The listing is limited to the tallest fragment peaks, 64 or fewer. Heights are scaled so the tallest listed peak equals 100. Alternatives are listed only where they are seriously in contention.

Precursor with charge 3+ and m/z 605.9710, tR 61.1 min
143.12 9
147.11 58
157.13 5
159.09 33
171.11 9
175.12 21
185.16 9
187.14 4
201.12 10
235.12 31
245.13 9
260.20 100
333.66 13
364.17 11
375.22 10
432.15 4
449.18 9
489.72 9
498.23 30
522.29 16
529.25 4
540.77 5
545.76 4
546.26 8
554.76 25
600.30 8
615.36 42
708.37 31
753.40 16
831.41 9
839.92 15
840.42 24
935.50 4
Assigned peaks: y1 = 147.11 | y2 = 260.20 | y3 = 375.22 | y4 = 522.29 | y5 = 708.37 | y7 = 935.50 | y13²⁺ = 839.92 | b2 = 235.12 | b4 = 529.25 | b5²⁺ = 333.66 | b8²⁺ = 498.23 | b9²⁺ = 554.76 | y13-NH3²⁺ = 831.41 | b3-H2O = 364.17 | b9-H2O²⁺ = 545.76 | p-NH3³⁺ = 600.30 | internal PF = 245.13 | internal WFD = 449.18 | W immonium = 159.09 | y13²⁺ M+1 = 840.42
Candidates, best first: {"HPFFHTNNLWFDLK": 0.99}
Modifications: none
Calculated monoisotopic mass: 1814.8893 Da
Mass error: +1.0 ppm
Intensity explained: 75%
Bonds covered: 11 of 13

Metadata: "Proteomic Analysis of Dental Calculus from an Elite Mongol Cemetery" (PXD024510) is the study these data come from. Conditions of this sample: organism: Homo sapiens; material: dental calculus (archaeological); extract: SP3 protein extraction, trypsin digest. Proteins were proteolysed with trypsin. Analysis was carried out on Q Exactive.